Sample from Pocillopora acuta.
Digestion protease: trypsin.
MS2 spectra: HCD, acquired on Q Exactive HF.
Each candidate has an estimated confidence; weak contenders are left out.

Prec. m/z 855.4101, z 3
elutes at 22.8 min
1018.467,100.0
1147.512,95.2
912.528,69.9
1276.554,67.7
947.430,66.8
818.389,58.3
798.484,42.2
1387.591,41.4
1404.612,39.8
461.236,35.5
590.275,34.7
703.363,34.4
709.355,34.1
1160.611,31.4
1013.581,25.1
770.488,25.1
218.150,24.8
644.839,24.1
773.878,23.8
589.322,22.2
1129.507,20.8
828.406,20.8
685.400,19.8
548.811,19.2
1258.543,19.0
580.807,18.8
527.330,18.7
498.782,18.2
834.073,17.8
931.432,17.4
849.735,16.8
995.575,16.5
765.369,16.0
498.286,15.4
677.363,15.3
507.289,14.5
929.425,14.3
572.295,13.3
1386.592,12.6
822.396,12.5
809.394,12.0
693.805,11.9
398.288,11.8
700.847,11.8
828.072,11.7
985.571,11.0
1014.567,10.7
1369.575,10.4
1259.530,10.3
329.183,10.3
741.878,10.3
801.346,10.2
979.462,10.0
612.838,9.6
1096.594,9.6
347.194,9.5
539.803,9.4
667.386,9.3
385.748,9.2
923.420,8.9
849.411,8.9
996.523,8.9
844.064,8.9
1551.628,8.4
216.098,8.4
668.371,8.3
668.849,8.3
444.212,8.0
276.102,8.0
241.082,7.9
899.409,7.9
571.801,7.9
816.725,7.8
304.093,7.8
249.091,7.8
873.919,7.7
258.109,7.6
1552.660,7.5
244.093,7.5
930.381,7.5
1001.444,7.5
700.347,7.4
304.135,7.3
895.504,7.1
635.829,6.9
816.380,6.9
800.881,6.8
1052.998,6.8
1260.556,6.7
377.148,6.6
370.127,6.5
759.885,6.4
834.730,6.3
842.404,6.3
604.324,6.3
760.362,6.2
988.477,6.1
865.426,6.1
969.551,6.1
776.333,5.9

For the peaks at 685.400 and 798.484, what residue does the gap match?
Spacing 113.084 -> leucine or isoleucine (L/I), residue mass 113.084.

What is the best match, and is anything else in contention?
RKLEGTINTM[+15.9949]QEEAEDLENEAK
Chance of being right: 99%

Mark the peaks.
internal NT 216.098 | y2+ 218.150 | internal EN 244.093 | internal TM[+15.9949] 249.091 | internal QE 258.109 | internal M[+15.9949]Q 276.102 | y3-H2O+ 329.183 | y3+ 347.194 | internal TM[+15.9949]Q 377.148 | b3+ 398.288 | y4-NH3+ 444.212 | y4+ 461.236 | b9-H2O++ 498.286 | b9-NH3++ 498.782 | b9++ 507.289 | b4+ 527.330 | b10-H2O++ 571.801 | b10-NH3++ 572.295 | b10++ 580.807 | y5+ 590.275 | b11-H2O++ 635.829 | b11++ 644.839 | b6-H2O+ 667.386 | b6-NH3+ 668.371 | b6+ 685.400 | y12-H2O++ 693.805 | b12-H2O++ 700.347 | b12-NH3++ 700.847 | y6+ 703.363 | b12++ 709.355 | b13-NH3++ 765.369 | a7+ 770.488 | b13++ 773.878 | y13++ 776.333 | b7+ 798.484 | b14-NH3++ 800.881 | b14++ 809.394 | y7+ 818.389 | prec-CH4SO+++ 834.073 | prec-H2O+++ 849.411 | prec-NH3+++ 849.735 | b15++ 873.919 | b8-NH3+ 895.504 | b8+ 912.528 | y8-H2O+ 929.425 | b16++ 931.432 | y8+ 947.430 | b17-NH3++ 979.462 | y9-NH3+ 1001.444 | b9+ 1013.581 | y9+ 1018.467 | y10-H2O+ 1129.507 | y10+ 1147.512 | b10+ 1160.611 | y11-H2O+ 1258.543 | y11-NH3+ 1259.530 | y11+ 1276.554 | y12-H2O+ 1386.592 | y12-NH3+ 1387.591 | y12+ 1404.612